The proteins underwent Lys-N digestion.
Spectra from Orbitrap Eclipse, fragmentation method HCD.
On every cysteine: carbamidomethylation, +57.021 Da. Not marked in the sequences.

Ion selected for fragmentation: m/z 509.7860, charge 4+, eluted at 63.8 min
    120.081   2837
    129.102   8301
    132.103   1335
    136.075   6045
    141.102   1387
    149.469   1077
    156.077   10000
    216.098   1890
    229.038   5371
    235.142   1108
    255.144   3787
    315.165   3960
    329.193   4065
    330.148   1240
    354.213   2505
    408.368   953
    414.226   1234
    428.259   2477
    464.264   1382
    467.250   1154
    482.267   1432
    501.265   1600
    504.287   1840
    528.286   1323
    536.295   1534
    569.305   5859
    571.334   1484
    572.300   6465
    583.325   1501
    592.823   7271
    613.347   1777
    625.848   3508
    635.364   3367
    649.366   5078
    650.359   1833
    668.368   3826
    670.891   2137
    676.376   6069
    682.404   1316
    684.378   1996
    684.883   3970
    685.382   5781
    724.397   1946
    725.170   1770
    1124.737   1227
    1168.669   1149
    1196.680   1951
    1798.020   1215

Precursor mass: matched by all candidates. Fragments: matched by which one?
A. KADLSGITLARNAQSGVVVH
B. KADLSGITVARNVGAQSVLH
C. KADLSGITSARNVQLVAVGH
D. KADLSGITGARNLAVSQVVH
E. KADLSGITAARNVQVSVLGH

(D)
For the b and y ions, the match counts are 10 for A, 8 for B, 8 for C, 14 for D and 8 for E.

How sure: 99%
Peak labels:
156.08,y1
216.10,internal SQ
255.14,y2
315.17,b3
354.21,y3
464.26,y4-H2O
482.27,y4
569.31,y5
572.30,b6
592.82,b12(2+)
625.85,y12(2+)
649.37,b13(2+)
650.36,y6-H2O
668.37,y6
676.38,y13(2+)
684.88,b14(2+)
685.38,b7
724.40,y14-NH3(2+)